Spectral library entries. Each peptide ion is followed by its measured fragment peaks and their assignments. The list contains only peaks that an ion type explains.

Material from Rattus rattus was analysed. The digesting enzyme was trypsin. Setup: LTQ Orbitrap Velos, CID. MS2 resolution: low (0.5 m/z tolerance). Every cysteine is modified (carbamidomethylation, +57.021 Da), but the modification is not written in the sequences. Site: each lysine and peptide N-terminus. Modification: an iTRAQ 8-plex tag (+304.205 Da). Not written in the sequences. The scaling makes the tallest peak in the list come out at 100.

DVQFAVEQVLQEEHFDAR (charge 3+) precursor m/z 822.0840
246.21	24	y2
420.37	19	b1
433.38	10	b5²⁺
508.36	10	y4
519.37	10	b2
645.38	24	y5
646.42	9	y5 iso1
647.47	33	b3
660.85	13	b9²⁺
774.47	24	y6
794.58	20	b4
865.63	48	b5
866.65	15	b5 iso1
903.52	31	y7
904.50	13	y7 iso1
964.69	43	b6
965.66	21	b6 iso1
979.35	9	b14²⁺
1013.50	11	y8-H2O
1023.44	9	y17²⁺
1031.57	30	y8
1032.55	16	y8 iso1
1093.66	14	b7
1094.67	8	b7 iso1
1110.36	100	b16²⁺
1144.60	41	y9
1221.66	17	b8
1222.65	9	b8 iso1
1243.62	9	y10
1244.65	8	y10 iso1
1320.77	12	b9
1321.77	7	b9 iso1
Est. probability: 0.99